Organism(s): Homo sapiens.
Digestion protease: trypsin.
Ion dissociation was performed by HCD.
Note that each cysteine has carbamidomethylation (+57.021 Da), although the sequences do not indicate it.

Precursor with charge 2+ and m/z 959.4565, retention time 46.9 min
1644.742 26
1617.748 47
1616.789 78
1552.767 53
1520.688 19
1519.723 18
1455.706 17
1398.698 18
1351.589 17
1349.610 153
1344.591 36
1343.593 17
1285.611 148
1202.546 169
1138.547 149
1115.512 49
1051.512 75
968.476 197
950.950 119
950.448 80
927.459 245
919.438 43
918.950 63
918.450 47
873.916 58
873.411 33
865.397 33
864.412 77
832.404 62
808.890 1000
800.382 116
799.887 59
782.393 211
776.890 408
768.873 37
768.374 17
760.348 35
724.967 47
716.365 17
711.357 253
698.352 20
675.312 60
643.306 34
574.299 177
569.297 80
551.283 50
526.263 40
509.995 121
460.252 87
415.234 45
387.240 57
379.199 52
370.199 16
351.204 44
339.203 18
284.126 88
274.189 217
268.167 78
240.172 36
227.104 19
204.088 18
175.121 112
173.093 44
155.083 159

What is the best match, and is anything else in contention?
1) ATEPGLFSM(ox)WAHNGEVR, confident

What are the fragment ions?
175.121,y_1+ +R
274.189,y_2+ +V
460.252,y_4+ +GE
574.299,y_5+ +N
711.357,y_6+ +H
782.393,y_7+ +A
968.476,y_8+ +W
1115.512,y_9+ +M(ox)
1202.546,y_10+ +S
1349.610,y_11+ +F
675.312,y_11++
1519.723,y_13+ +GL
1616.789,y_14+ +P
808.890,y_14++
873.411,y_15++ +E
173.093,b_2+ +AT
569.297,b_6+
716.365,b_7+ +F
1644.742,b_15+
1051.512,y_9-CH4SO+
1138.547,y_10-CH4SO+
1285.611,y_11-CH4SO+
1398.698,y_12-CH4SO+
1552.767,y_14-CH4SO+
776.890,y_14-CH4SO++
799.887,y_14-H2O++
800.382,y_14-NH3++
864.412,y_15-H2O++
155.083,b_2-H2O+
284.126,b_3-H2O+
551.283,b_6-H2O+
698.352,b_7-H2O+
927.459,prec-CH4SO++
950.950,prec-NH3++
227.104,internal EP
268.167,internal PGL
415.234,internal PGLF
873.916,y_15++ isotope

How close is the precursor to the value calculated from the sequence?
Theoretical m/z 959.4492; mass error +7.6 ppm.

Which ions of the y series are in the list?
y1, y2, y4, y5, y6, y7, y8, y9, y10, y11, y13, y14 and y15.